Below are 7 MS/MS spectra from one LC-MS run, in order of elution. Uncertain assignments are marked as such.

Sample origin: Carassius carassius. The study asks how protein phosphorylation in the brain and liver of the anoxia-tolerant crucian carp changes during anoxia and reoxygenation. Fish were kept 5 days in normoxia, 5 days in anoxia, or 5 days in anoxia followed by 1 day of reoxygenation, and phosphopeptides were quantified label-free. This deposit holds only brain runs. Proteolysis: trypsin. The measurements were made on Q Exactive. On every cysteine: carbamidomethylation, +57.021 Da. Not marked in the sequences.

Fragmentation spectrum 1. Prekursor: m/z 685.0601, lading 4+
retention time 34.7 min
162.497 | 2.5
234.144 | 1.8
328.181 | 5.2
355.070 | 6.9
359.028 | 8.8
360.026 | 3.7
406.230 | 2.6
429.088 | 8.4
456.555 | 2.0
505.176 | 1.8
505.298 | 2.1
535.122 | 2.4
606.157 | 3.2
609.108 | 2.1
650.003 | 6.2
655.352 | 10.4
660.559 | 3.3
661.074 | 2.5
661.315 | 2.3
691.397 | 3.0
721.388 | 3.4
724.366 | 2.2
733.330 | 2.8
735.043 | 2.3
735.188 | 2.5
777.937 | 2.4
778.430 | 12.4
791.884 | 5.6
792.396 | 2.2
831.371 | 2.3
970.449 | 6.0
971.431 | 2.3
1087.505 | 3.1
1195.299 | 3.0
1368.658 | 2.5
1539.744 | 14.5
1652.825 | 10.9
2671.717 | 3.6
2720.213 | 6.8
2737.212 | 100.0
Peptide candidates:
1. HDS(+79.97)DAEDDDDVKKPALQSSVVATSK | 90%
Chemical formula: C109H178N31O49P
Backbone bonds with an ion: 9 of 24
Measured neutral mass: 2736.211 Da
Residues whose order the peaks leave open: H1-D4, V11-Q17, S19-V20, A22-T23, S24-K25
Peak annotations:
234.144 y2
406.230 y4
505.298 y5
535.122 b4
606.157 b5
660.559 p-H3PO4++++
691.397 y7
735.043 y21+++
735.188 b6
778.430 y8
1195.299 b10
2737.212 p

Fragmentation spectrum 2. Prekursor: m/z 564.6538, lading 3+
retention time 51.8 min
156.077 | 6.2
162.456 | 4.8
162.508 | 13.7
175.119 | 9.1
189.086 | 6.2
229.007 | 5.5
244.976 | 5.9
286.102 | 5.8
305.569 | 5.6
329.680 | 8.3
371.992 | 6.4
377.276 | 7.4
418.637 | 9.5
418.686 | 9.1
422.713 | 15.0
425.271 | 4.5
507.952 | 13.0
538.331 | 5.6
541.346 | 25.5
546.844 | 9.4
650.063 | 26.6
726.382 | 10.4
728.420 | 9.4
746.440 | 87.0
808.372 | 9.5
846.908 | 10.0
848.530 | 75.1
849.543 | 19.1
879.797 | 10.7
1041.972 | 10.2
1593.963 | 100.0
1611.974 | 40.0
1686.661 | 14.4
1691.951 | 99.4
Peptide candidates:
1. AVPRPRS(+79.97)PPLPAVVR | 60%
Measured neutral mass: 1690.940 Da
Peak annotations:
175.119 y1
422.713 b7++
507.952 y13+++
541.346 y5
746.440 b7-H3PO4
848.530 y8
1691.951 p

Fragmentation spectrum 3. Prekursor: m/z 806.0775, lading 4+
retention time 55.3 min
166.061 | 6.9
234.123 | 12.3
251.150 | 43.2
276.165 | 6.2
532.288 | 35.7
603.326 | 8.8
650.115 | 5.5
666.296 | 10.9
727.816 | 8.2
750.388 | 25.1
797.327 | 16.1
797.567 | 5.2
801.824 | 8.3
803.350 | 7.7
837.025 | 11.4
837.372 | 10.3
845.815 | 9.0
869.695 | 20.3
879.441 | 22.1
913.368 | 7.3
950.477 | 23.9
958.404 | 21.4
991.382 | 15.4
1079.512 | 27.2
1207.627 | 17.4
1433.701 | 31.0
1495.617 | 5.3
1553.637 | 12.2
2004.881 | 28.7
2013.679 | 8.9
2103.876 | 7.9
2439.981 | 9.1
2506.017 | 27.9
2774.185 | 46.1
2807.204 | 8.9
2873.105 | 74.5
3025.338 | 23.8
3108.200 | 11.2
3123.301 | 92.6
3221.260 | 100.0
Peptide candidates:
1. LHHYDERSDGES(+79.97)DS(+79.97)PEKEAEFAPYPR | 40%
2. LHHYDERS(+79.97)DGESDS(+79.97)PEKEAEFAPYPR | 35%
3. LHHYDERS(+79.97)DGES(+79.97)DSPEKEAEFAPYPR | 10%
Measured neutral mass: 3220.281 Da
Peak annotations for the leading candidate:
251.150 b2
532.288 y4
603.326 y5
666.296 b5
750.388 y6
801.824 p-NH3++++
845.815 b14-H3PO4++
879.441 y7
950.477 y8
1079.512 y9
1207.627 y10
1433.701 y12
3108.200 y25

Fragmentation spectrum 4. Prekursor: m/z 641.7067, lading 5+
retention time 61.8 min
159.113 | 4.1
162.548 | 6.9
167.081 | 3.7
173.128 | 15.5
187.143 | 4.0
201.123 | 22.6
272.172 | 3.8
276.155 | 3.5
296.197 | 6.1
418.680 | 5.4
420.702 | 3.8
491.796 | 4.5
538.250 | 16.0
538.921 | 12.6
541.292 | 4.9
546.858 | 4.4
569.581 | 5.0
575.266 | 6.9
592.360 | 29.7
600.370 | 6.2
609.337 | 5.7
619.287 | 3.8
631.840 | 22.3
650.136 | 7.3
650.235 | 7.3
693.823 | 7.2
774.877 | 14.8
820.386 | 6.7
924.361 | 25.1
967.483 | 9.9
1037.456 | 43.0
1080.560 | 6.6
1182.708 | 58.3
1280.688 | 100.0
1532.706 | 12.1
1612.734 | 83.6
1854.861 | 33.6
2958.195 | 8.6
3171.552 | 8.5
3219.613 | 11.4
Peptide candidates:
1. LSPS(+79.97)PPHAEQLLIEPENNM(+15.99)QHHHSLPR | 85%
Chemical formula: C135H211N42O45PS
Backbone bonds with an ion: 6 of 26
Measured neutral mass: 3203.497 Da
Residues whose order the peaks leave open: L1-S2, P3-L11, I13-E14, P15-E16, N17-L25, P26-R27
Peak annotations:
173.128 a2
201.123 b2
272.172 y2
538.250 y13+++
619.287 b11++
693.823 y11++
1612.734 y13
1854.861 y15

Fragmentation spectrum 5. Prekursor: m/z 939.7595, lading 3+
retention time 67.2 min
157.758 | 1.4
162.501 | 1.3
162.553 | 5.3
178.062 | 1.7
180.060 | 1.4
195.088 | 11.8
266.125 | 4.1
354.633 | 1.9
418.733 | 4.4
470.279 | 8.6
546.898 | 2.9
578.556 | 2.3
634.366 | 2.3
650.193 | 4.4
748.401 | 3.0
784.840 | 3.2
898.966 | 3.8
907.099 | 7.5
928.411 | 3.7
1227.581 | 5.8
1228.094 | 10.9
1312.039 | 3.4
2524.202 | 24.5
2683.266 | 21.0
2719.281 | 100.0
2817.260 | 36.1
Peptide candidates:
1. GHAS(+79.97)ESNEEITSPACLDGLNRPVQR | 25%
2. GHASES(+79.97)NEEITSPACLDGLNRPVQR | 20%
3. GHASESNEEITS(+79.97)PACLDGLNRPVQR | 10%
Measured neutral mass: 2816.257 Da
Peak annotations for the leading candidate:
195.088 b2
266.125 b3
470.279 y8++
748.401 y13++
898.966 y16++
907.099 p-H3PO4+++
1227.581 y22-H3PO4++
1228.094 y22-H3PO4++ M+1
2817.260 p

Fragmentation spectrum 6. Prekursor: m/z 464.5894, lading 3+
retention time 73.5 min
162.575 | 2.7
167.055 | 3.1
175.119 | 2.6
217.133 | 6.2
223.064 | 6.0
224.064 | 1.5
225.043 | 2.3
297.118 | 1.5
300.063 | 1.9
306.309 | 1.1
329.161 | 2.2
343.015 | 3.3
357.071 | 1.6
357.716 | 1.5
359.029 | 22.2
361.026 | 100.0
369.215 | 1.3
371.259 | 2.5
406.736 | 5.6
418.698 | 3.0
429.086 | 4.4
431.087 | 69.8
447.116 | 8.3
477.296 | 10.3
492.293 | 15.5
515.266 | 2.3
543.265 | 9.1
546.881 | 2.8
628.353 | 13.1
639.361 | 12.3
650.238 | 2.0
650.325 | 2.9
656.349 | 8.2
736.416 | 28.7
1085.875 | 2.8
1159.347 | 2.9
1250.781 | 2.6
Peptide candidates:
1. NNRGTIPFAFVR | 90%
Chemical formula: C63H98N20O16
Backbone bonds with an ion: 5 of 11
Measured neutral mass: 1390.746 Da
Residues whose order the peaks leave open: N1-T5, A9-V11
Peak annotations:
175.119 y1
369.215 internal GTIP
492.293 y4
515.266 a5
543.265 b5
628.353 a6
639.361 y5
656.349 b6
736.416 y6

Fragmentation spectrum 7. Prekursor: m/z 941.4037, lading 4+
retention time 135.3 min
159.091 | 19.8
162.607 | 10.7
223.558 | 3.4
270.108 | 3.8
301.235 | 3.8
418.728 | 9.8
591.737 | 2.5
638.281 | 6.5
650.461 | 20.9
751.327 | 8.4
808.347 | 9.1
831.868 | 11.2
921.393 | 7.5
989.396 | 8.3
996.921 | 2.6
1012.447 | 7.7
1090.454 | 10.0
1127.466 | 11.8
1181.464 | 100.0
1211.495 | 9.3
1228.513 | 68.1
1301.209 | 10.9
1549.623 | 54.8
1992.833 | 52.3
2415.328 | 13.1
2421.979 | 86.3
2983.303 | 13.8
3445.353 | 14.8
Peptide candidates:
1. DRDHGGPEGMEPDGVIESNWNEITDNFDDM(+15.99)NLK | 90%
Chemical formula: C156H232N44O61S2
Backbone bonds with an ion: 10 of 32
Measured neutral mass: 3761.586 Da
Residues whose order the peaks leave open: D1-G9, M10-E11, P12-V15, E17-N19, W20-E22, N26-F27, D28-K33
Peak annotations:
159.091 Imm-W
270.108 internal PDG
751.327 y6
831.868 b16++
921.393 b9
996.921 b19++
1012.447 y8
1127.466 y9
1181.464 b11
1211.495 b22++
1228.513 y10
1549.623 b15
1992.833 b19
2421.979 b22